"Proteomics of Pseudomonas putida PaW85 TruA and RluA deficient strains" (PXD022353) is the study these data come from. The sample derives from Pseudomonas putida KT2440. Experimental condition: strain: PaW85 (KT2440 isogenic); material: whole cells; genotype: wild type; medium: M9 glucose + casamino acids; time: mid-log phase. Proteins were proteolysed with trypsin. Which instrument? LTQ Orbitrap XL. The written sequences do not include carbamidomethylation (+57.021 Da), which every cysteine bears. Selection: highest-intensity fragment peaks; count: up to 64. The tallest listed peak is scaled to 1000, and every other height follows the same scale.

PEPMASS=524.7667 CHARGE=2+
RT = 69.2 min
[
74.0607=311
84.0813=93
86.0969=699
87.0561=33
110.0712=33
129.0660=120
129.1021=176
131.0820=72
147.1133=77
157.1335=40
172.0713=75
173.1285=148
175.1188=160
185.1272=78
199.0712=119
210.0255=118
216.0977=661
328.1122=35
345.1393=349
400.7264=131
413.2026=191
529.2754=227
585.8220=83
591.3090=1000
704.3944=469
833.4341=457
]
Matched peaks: 175.1188 = y1; 591.3090 = y5; 704.3944 = y6; 833.4341 = y7; 216.0977 = b2; 345.1393 = b3; 199.0712 = b2-NH3; 328.1122 = b3-NH3; 74.0607 = a1; 86.0969 = L/I immonium; 87.0561 = N immonium
Call: TNEISEISR
Reliability: 99%
Mass error: -0.8 ppm | Cleavages seen: 4 of 8 | From protein: Replicative DNA helicase (dnaB, Q88DF2)